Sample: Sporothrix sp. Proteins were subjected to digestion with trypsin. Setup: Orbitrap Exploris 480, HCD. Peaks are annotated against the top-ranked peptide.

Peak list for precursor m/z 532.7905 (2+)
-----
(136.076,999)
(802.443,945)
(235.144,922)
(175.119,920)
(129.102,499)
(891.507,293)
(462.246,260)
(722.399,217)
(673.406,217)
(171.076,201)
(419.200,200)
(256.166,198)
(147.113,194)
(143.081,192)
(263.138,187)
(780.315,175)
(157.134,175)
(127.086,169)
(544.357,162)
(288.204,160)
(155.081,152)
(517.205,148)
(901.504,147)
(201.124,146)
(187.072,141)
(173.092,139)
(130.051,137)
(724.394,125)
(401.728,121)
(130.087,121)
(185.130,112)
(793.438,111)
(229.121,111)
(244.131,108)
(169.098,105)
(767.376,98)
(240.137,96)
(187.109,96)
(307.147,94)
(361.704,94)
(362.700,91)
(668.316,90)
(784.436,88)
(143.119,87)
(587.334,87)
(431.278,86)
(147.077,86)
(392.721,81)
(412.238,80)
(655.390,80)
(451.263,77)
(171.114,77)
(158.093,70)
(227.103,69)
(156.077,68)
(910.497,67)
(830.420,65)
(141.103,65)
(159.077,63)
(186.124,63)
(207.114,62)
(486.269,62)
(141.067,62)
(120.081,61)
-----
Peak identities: 175.119: y(1), 431.278: y(3), 544.357: y(4), 673.406: y(5), 802.443: y(6), 401.728: y(6)^2+, 901.504: y(7), 451.263: y(7)^2+, 263.138: b(2), 158.093: y(1)-NH3, 655.390: y(5)-H2O, 784.436: y(6)-H2O, 392.721: y(6)-H2O^2+, 235.144: a(2), 201.124: int(VE-CO), 229.121: int(VE), 136.076: Imm-Y
Top candidate: YVEELQKR, secure
PTMs: none; Formula: C47H77N13O15; Error: +0.2 ppm; Explained intensity: 47%; Bonds covered: 6 of 7; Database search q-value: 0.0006